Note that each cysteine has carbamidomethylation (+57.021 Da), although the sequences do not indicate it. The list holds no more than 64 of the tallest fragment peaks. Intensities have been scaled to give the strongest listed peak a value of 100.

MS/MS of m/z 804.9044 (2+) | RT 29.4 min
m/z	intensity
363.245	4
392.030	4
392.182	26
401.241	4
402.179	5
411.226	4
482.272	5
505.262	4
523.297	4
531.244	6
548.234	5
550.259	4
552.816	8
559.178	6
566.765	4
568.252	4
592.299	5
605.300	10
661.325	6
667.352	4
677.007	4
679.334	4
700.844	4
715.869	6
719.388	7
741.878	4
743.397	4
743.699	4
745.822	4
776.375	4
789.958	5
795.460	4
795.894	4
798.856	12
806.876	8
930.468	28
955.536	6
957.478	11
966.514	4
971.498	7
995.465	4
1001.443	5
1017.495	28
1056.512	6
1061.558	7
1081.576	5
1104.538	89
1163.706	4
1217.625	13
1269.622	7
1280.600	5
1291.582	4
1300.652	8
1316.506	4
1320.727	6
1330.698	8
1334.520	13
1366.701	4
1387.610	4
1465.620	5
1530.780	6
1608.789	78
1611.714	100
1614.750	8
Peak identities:
- 411.226: y3 +TYK
- 605.300: y5 +HG
- 930.468: y8 +PDI
- 1017.495: y9 +S
- 1104.538: y10 +S
- 1217.625: y11 +I
- 1330.698: y12 +L
- 392.182: b3 +YDL
- 505.262: b4 +I
- 592.299: b5 +S
- 679.334: b6 +S
- 776.375: b7 +P
- 661.325: b6-H2O
- 795.894: precursor-H2O 2+
- 1608.789: precursor
- 401.241: internal-LISS
Likeliest peptide: YDLISSPDIHGTYK [very likely, 90%]
Modifications: none
Chemical formula: C73H109N17O24
Calculated monoisotopic mass: 1607.7831 Da
Precursor mass error: +6.9 ppm
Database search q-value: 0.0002
Protein's organism: Homo sapiens
Order not shown by the fragments: Y1-D2, D8-I9, H10-G11, T12-K14

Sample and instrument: organism=Homo sapiens. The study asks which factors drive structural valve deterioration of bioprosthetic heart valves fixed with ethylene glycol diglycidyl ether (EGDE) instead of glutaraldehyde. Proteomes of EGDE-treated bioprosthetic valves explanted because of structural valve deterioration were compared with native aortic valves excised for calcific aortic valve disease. The protein sample was treated with trypsin for digestion. MS/MS acquired on maXis.